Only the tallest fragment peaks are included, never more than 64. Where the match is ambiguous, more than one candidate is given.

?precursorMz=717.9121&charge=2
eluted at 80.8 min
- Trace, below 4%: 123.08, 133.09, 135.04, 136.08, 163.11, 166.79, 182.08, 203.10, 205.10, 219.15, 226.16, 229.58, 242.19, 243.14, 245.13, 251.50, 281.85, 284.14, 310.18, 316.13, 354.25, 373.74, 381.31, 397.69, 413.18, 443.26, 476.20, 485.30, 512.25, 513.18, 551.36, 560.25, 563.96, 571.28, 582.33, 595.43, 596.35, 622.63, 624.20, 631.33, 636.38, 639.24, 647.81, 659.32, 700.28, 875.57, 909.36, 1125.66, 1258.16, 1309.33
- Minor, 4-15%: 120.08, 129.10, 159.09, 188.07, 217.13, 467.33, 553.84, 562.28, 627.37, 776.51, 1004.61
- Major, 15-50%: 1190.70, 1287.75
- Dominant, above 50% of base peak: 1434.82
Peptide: FPWEVPKKLKY
Reliability: 0.99
Modifications: none | Species: Homo sapiens | Neutral mass: 1433.810 Da
Labelled peaks: 182.08 (y1), 310.18 (y2), 551.36 (y4), 776.51 (y6), 875.57 (y7), 1004.61 (y8), 1190.70 (y9), 1287.75 (y10), 245.13 (b2), 560.25 (b4), 659.32 (b5), 627.37 (b10++), 217.13 (a2), 631.33 (a5), 1434.82 (parent), 354.25 (PKK internal), 413.18 (PWE internal), 467.33 (PKKL internal), 512.25 (PWEV internal), 595.43 (PKKLK internal), 120.08 (imm(F)), 136.08 (imm(Y)), 159.09 (imm(W))

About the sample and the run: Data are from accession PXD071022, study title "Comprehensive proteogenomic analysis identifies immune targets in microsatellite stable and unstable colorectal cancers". Organism: Homo sapiens. Conditions of this sample: material: primary tumor tissue (sigmoid colon); clinical group: colon adenocarcinoma; extract: HLA class I peptides (W6/32 immunoprecipitation). No digest: the peptides were measured without adding a protease. Mass spectrometer used: Orbitrap Ascend.